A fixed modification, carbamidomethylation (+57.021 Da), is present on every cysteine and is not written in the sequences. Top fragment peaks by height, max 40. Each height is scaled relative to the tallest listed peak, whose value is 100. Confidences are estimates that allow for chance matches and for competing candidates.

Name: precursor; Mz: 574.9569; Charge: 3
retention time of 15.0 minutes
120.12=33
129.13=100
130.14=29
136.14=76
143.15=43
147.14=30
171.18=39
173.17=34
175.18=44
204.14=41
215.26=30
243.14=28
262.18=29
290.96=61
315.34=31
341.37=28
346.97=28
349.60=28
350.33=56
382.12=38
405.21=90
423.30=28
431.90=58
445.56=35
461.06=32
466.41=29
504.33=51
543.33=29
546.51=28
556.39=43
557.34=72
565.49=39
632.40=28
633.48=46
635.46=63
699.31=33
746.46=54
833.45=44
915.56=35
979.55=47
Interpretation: SKIHNFYSNQVNSGK
Match confidence: 0.99
PTMs: none
Formula: C75H115N23O24
Calculated mass: 1721.8485 Da
Mass error: +0.2 ppm
Intensity explained: 37%
Bond coverage: 8 of 14
Order not fixed by the main ion series: S1-H4, N5-Y7, N12-S13
Fragment ions:
120.12	imm(F)
129.13	y1-H2O
136.14	imm(Y)
147.14	y1
204.14	y2
405.21	y4
445.56	b7++
466.41	b4
504.33	y5
546.51	b9++
632.40	y6
746.46	y7
833.45	y8

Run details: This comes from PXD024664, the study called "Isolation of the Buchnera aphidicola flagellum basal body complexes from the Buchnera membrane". Sample source (organism): Buchnera aphidicola str. APS (Acyrthosiphon pisum). Experimental condition: strain: APS (symbiont of Acyrthosiphon pisum); material: Buchnera cells isolated from pea aphids; host: Acyrthosiphon pisum line LSR1, 4th instar. Peptides were produced with trypsin as the protease. Acquired on Orbitrap Fusion. Low-resolution MS/MS; allow 0.5 m/z on fragment masses.